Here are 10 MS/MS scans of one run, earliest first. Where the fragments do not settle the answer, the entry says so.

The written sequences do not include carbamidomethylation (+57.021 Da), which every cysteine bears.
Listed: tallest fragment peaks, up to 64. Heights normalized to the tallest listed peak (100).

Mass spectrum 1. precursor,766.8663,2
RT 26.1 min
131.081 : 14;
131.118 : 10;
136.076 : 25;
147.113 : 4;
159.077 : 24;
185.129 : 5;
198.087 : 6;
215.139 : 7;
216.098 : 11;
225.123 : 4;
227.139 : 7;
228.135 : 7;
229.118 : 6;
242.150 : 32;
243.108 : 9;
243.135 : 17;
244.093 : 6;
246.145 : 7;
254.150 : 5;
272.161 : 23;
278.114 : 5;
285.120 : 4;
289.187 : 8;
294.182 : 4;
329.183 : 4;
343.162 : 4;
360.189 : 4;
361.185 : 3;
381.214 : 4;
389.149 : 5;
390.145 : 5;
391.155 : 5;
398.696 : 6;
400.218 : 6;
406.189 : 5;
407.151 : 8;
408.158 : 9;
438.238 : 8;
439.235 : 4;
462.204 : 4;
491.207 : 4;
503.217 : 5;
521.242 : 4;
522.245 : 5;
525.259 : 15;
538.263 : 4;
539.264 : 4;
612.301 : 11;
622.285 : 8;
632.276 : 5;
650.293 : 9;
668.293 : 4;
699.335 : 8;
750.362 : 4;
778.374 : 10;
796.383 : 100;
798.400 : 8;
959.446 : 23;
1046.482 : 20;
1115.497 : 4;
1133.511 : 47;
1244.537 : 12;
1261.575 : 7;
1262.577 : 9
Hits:
- SALQSSYPSSSGSFK, very strong, 99%
Intensity explained: 66%; Cleavages seen: 12 of 14
Labelled peaks: 131.081 = a2+; 136.076 = Imm-Y; 147.113 = y1+; 159.077 = b2+; 185.129 = internal AL; 198.087 = internal QS-H2O; 216.098 = internal QS; 242.150 = internal LQ; 254.150 = b3-H2O+; 272.161 = b3+; 294.182 = y2+; 329.183 = internal LQS; 381.214 = y3+; 398.696 = y8++; 400.218 = b4+; 438.238 = y4+; 612.301 = y6+; 622.285 = y12-H2O++; 699.335 = y7+; 778.374 = y8-H2O+; 796.383 = y8+; 959.446 = y9+; 1046.482 = y10+; 1115.497 = y11-H2O+; 1133.511 = y11+; 1244.537 = y12-NH3+; 1261.575 = y12+; 1262.577 = y12+ 13C

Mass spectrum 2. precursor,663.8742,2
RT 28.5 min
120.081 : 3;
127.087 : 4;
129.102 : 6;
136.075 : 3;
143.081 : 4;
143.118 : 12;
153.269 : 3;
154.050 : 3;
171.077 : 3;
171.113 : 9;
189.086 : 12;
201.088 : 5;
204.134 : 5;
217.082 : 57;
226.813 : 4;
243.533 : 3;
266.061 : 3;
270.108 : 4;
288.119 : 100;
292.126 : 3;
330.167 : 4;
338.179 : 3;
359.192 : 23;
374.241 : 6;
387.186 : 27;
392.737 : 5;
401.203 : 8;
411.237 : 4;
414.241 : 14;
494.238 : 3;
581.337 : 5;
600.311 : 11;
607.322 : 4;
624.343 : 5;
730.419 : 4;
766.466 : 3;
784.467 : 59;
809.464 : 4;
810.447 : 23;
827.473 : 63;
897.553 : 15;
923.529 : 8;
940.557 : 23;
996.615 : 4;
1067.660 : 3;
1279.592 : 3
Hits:
- SEAVLPANK(carb)GLGK, strong, 90%
Intensity explained: 70%; Cleavages seen: 7 of 12
Labelled peaks: 129.102 = y1-H2O+; 143.118 = internal AV-CO; 171.113 = internal AV; 189.086 = a2+; 201.088 = internal EA; 204.134 = y2+; 217.082 = b2+; 270.108 = b3-H2O+; 288.119 = b3+; 359.192 = a4+; 374.241 = y4+; 387.186 = b4+; 414.241 = y8++; 624.343 = internal PANK(carb)GL; 730.419 = y7+; 810.447 = y8-NH3+; 827.473 = y8+; 923.529 = y9-NH3+; 940.557 = y9+

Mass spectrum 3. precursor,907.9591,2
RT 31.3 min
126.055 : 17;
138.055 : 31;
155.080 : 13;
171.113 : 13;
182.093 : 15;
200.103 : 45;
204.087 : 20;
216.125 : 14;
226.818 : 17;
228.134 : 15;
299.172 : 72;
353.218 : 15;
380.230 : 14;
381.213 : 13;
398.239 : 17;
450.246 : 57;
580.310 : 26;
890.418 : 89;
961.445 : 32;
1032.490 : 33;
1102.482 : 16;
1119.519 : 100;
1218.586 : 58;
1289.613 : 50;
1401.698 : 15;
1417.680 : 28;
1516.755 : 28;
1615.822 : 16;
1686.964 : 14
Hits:
- QAVVQAVSAAPNNN(deam)GFAR, strong, 95%
Intensity explained: 82%; Cleavages seen: 10 of 17
Labelled peaks: 171.113 = internal AV; 182.093 = b2-H2O+; 200.103 = b2+; 228.134 = internal VQ; 299.172 = b3+; 380.230 = b4-H2O+; 381.213 = b4-NH3+; 398.239 = b4+; 450.246 = y4+; 580.310 = b6-NH3+; 890.418 = y8+; 961.445 = y9+; 1032.490 = y10+; 1102.482 = y11-NH3+; 1119.519 = y11+; 1218.586 = y12+; 1289.613 = y13+; 1417.680 = y14+; 1516.755 = y15+; 1615.822 = y16+

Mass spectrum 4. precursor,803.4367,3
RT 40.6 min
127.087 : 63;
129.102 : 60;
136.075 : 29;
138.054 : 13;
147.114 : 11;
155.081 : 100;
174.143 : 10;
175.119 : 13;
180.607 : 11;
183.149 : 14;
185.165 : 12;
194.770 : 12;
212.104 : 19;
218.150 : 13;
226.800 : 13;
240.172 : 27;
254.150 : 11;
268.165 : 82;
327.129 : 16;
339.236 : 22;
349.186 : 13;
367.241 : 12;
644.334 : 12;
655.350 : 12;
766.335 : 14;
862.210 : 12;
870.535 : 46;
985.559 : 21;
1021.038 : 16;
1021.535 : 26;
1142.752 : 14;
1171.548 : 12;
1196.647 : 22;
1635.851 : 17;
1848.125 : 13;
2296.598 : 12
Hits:
- GPIVGGYKPIDNPNDPTVIEIAK picked at isotope +1, strong, 90%
Intensity explained: 76%; Cleavages seen: 10 of 22
Labelled peaks: 127.087 = a2+; 129.102 = y1-H2O+; 136.075 = Imm-Y; 147.114 = y1+; 155.081 = b2+; 212.104 = internal NP; 218.150 = y2+; 240.172 = a3+; 268.165 = b3+; 327.129 = internal DNP; 339.236 = a4+; 349.186 = internal GYK; 367.241 = b4+; 644.334 = b7+; 870.535 = y8+; 985.559 = y9+; 1021.038 = y19++; 1021.535 = y19++ 13C; 1196.647 = y11+; 1635.851 = y15+

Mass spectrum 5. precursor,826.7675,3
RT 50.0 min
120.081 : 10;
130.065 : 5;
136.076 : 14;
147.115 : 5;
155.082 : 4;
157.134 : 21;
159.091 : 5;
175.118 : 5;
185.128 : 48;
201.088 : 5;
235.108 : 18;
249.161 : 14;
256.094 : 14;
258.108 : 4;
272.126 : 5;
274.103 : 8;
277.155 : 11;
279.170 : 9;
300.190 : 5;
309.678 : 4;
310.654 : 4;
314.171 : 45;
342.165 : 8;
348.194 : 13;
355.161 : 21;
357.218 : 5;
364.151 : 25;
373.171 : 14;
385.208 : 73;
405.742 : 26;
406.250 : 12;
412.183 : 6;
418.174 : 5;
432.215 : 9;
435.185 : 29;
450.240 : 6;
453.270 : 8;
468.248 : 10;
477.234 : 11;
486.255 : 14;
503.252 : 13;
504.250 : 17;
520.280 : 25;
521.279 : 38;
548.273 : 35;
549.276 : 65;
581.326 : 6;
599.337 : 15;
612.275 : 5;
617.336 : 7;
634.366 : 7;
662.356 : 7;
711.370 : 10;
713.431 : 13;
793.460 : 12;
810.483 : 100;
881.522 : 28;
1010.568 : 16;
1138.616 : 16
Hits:
- DASVLLVGSASGPGEQEAPPNLTLR, strong, 90%
Intensity explained: 35%; Cleavages seen: 11 of 24
Labelled peaks: 175.118 = y1+; 256.094 = b3-H2O+; 274.103 = b3+; 300.190 = internal SVL; 355.161 = b4-H2O+; 357.218 = y6++; 373.171 = b4+; 405.742 = y7++; 412.183 = internal PGEQ; 468.248 = b5-H2O+; 486.255 = b5+; 581.326 = b6-H2O+; 599.337 = b6+; 711.370 = y13++; 713.431 = y6+; 793.460 = y7-NH3+; 810.483 = y7+; 881.522 = y8+; 1010.568 = y9+; 1138.616 = y10+

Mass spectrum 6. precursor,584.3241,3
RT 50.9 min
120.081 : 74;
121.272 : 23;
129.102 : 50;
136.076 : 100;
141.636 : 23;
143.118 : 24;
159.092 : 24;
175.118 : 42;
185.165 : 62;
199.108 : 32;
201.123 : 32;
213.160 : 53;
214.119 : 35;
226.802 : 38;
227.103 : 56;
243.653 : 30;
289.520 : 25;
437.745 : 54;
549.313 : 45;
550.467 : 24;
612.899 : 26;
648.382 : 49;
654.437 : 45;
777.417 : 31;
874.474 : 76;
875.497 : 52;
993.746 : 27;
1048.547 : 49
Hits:
- VIVNYISSPEVNFLR picked at isotope +1, very strong, 98%
Intensity explained: 66%; Cleavages seen: 7 of 14
Labelled peaks: 120.081 = Imm-F; 136.076 = Imm-Y; 175.118 = y1+; 185.165 = a2+; 199.108 = internal PE-CO; 201.123 = internal IS; 213.160 = b2+; 214.119 = internal VN; 227.103 = internal PE; 437.745 = y7++; 549.313 = y4+; 648.382 = y5+; 777.417 = y6+; 874.474 = y7+; 1048.547 = y9+

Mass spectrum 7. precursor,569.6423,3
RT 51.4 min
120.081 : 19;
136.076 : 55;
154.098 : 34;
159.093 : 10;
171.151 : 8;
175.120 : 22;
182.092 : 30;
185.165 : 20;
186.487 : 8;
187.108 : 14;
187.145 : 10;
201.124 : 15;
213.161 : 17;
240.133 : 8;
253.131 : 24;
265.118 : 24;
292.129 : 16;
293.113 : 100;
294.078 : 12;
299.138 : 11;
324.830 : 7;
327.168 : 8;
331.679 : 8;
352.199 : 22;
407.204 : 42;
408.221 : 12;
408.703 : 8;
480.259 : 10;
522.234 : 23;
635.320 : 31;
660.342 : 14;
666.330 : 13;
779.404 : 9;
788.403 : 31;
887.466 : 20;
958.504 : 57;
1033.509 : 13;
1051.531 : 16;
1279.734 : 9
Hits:
- GSISVVLSGGTLIDTMR picked at isotope +1, strong, 90%
Intensity explained: 25%; Cleavages seen: 5 of 16
Labelled peaks: 175.120 = y1+; 240.133 = b3-H2O+; 327.168 = b4-H2O+; 407.204 = y3+; 522.234 = y4+; 635.320 = y5+; 958.504 = b11+; 1033.509 = y10-NH3+

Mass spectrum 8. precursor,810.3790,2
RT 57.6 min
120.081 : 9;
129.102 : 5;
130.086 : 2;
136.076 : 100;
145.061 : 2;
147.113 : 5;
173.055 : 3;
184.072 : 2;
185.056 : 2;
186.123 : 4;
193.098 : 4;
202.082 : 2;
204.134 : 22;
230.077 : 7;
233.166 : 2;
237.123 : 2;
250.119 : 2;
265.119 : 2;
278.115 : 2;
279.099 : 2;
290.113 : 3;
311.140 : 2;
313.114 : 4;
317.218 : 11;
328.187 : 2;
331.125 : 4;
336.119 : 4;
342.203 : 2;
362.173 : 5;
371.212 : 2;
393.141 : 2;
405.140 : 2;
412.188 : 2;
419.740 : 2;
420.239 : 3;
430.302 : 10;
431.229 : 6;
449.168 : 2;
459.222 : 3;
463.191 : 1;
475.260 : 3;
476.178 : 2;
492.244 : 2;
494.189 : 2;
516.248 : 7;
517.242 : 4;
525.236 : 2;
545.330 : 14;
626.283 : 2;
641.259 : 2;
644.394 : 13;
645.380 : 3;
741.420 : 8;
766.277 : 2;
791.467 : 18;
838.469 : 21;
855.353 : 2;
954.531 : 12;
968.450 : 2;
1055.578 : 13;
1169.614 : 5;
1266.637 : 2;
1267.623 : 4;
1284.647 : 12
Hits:
- DGYN(deam)NTYFVDLLGK, strong, 95%
- DGYNN(deam)TYFVDLLGK, very weak, 5%
The fragments leave the site open.
Intensity explained: 76%; Cleavages seen: 12 of 13
Labelled peaks, assuming the first: 120.081 = Imm-F; 129.102 = y1-H2O+; 130.086 = y1-NH3+; 136.076 = Imm-Y; 145.061 = a2+; 147.113 = y1+; 173.055 = b2+; 186.123 = y2-H2O+; 202.082 = internal N(deam)N-CO; 204.134 = y2+; 230.077 = internal N(deam)N; 237.123 = internal TY-CO; 265.119 = internal TY; 279.099 = internal YN(deam); 311.140 = internal YF; 313.114 = internal N(deam)NT-H2O; 317.218 = y3+; 328.187 = internal VDL; 331.125 = internal N(deam)NT; 336.119 = b3+; 342.203 = internal DLL; 362.173 = internal FVD; 393.141 = internal YN(deam)N; 412.188 = internal TYF; 430.302 = y4+; 494.189 = internal YN(deam)NT; 525.236 = internal YFVD; 545.330 = y5+; 644.394 = y6+; 791.467 = y7+; 954.531 = y8+; 1055.578 = y9+; 1169.614 = y10+; 1266.637 = y11-H2O+; 1267.623 = y11-NH3+; 1284.647 = y11+

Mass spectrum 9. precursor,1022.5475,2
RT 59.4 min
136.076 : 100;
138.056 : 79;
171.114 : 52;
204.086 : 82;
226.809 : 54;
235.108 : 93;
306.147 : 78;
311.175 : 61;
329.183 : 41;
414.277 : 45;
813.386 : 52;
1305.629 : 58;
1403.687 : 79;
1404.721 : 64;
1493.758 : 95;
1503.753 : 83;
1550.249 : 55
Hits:
- LGSAIVVVSDLIDEDSSPVK picked at isotope +1, weak, 60%
Labelled peaks: 171.114 = b2+; 311.175 = b4-H2O+; 329.183 = b4+; 1403.687 = y13+

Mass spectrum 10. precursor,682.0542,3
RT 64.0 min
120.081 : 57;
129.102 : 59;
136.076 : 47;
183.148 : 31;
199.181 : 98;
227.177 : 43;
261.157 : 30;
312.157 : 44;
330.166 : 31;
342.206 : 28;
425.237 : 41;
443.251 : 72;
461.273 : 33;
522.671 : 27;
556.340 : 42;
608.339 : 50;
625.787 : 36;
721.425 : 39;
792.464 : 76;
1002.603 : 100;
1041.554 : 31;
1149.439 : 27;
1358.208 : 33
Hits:
- IIDTIIDEQPLAIFSLNK picked at isotope +1, very strong, 99%
Intensity explained: 81%; Cleavages seen: 10 of 17
Labelled peaks: 120.081 = Imm-F; 129.102 = y1-H2O+; 199.181 = a2+; 227.177 = b2+; 261.157 = y2+; 312.157 = internal IDT-H2O; 330.166 = internal IDT; 342.206 = b3+; 425.237 = b4-H2O+; 443.251 = b4+; 461.273 = y4+; 556.340 = b5+; 608.339 = y5+; 721.425 = y6+; 792.464 = y7+; 1002.603 = y9+; 1041.554 = b9+

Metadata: The sample originates from Olea europaea subsp. europaea. The study develops a workflow to analyse proteins and metabolites secreted by olive embryogenic cultures into their liquid conditioned medium, to explore factors affecting somatic embryogenesis competence. Secreted proteins were concentrated by lyophilization, precipitated, and identified by LC-MS/MS, while metabolites were profiled by NMR against fresh control medium. Sample details: strain: cultivar Galega vulgar, embryogenic line; material: conditioned culture medium (secretome). For digestion, trypsin was used. Measurements were performed with Orbitrap Exploris 240 as the instrument.